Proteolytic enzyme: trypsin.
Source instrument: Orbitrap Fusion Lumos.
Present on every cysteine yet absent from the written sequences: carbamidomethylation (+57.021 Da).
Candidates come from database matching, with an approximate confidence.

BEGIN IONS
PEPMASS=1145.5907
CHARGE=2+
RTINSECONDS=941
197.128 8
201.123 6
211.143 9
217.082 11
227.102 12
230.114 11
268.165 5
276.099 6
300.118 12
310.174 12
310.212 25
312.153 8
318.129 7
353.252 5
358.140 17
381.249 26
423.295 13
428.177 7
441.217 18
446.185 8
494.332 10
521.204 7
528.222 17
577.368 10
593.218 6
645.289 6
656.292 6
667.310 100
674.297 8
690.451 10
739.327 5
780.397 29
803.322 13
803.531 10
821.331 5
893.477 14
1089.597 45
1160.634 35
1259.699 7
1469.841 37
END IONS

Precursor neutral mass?
The neutral mass is 2289.167 Da, from (m/z − 1.00728) × 2.

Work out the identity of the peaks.
- y2 +YK, 310.174
- y3 +M, 441.217
- y5 +PE, 667.310
- y6 +L, 780.397
- y7 +I, 893.477
- y9 +PV, 1089.597
- y10 +A, 1160.634
- y11 +V, 1259.699
- y13 +PL, 1469.841
- b6, 674.297
- b7 +M[Oxidation], 821.331
- b3-H2O, 312.153
- b6-H2O, 656.292
- b7-H2O, 803.322
- a2, 201.123
- internal-PV, 197.128
- internal-PL, 211.143
- internal-TD, 217.082
- internal-PE, 227.102
- internal-TQ, 230.114
- internal-VAP, 268.165
- internal-QM[Oxidation], 276.099
- internal-TDT-H2O, 300.118
- internal-PLV, 310.212
- internal-TDT, 318.129
- internal-PEM, 358.140
- internal-PLVA, 381.249
- internal-PVIL, 423.295
- internal-TDTQ, 446.185
- internal-PEMY, 521.204
- internal-PLVAPV, 577.368

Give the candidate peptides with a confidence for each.
EVTDTQM[Oxidation]PLVAPVILPEMYK
Estimated confidence: 0.99